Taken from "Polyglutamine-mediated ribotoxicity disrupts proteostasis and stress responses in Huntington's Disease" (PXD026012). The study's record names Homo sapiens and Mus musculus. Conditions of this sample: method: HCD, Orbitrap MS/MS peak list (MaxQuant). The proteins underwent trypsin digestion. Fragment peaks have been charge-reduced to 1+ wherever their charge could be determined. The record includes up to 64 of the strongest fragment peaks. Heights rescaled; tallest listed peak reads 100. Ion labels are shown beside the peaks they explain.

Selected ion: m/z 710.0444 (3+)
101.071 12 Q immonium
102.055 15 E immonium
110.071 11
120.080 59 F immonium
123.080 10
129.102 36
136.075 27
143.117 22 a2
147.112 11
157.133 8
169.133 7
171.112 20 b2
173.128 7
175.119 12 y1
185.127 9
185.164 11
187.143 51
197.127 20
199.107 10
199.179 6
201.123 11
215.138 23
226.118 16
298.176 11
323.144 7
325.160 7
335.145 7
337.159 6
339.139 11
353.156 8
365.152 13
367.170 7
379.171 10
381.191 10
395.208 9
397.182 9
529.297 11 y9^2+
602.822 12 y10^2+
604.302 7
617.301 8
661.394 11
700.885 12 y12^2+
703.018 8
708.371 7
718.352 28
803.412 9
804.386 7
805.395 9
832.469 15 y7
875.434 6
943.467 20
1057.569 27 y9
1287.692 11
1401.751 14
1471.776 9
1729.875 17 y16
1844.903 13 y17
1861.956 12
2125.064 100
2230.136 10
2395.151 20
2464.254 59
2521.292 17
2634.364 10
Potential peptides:
* GILDGNSAPVFPQPFGVKER - 0.90
Mass error: +0.0 ppm
Explained intensity: 24%
From protein: ADP-ribosylhydrolase ARH1 (Adprh, P54923)
Residues: 240-259
Organism: Mus musculus
Order not fixed by the main ion series: G1-I2, G5-A8, P9-V10, P12-Q13, P14-E19